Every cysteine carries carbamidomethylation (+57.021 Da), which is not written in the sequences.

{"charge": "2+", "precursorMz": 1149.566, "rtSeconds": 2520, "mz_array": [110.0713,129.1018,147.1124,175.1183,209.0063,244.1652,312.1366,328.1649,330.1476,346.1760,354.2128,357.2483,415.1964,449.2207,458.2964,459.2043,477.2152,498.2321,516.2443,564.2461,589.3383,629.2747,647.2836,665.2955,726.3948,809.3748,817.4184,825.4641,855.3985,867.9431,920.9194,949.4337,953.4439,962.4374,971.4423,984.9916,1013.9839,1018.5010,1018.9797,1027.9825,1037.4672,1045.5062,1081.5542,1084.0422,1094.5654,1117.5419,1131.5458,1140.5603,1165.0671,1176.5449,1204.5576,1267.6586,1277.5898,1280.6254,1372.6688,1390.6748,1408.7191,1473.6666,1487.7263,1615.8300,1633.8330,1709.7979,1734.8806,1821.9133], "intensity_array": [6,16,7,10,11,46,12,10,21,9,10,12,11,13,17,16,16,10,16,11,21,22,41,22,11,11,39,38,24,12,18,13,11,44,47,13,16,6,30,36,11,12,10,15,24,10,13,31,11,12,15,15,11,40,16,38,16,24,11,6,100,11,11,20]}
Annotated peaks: 1633.83 (y16), 971.44 (b19^2+), 244.17 (y2), 962.44 (b19-H2O^2+), 647.28 (b6-H2O), 1280.63 (y12), 817.42 (y16^2+), 825.46 (y7), 1027.98 (b20^2+), 1140.56 (prec-H2O^2+), 1018.98 (b20-H2O^2+), 1094.57 (y10), 1473.67 (b15), 855.40 (b17^2+), 665.30 (b6), 589.34 (y5), 330.15 (b3), 1821.91 (y18), 920.92 (b18^2+), 458.30 (y4), 129.10 (y1-H2O), 1408.72 (y13), 459.20 (b4-H2O), 477.22 (b4), 1084.04 (y21^2+), 1204.56 (b12), 449.22 (a4), 984.99 (y19^2+), 867.94 (y17^2+), 357.25 (y3), 312.14 (b3-H2O), 726.39 (y6), 1709.80 (b17), 1734.88 (y17), 564.25 (b5), 354.21 (int PGAK), 328.16 (int PTF-H2O), 346.18 (int PTF), 147.11 (y1), 110.07 (H immonium), 1018.50 (b10), 1615.83 (y16-H2O)
Candidate: MPTFSTPGAKGEGPDVHMTLPK (confidence 0.99)
Mods: none; Elemental formula: C101H160N26O31S2; Share of listed intensity explained: 76%; Bonds covered: 15 of 21; Source protein: Neuroblast differentiation-associated protein AHNAK (AHNAK, Q09666); Location: 633-654; Protein's organism: Homo sapiens; Stretches of unproven order: P2-T3, P7-A9, G11-E12, G13-D15

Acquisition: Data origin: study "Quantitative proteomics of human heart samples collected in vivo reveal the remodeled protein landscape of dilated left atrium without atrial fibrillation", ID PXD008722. The sample was obtained from Homo sapiens. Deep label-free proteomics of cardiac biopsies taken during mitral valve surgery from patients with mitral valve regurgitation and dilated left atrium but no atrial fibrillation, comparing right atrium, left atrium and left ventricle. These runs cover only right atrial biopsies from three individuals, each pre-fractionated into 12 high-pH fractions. The sample: material: right atrium biopsy; clinical group: mitral valve regurgitation; fraction: 12. Protease used: trypsin. For these measurements the instrument was Q Exactive and fragmentation was done by HCD.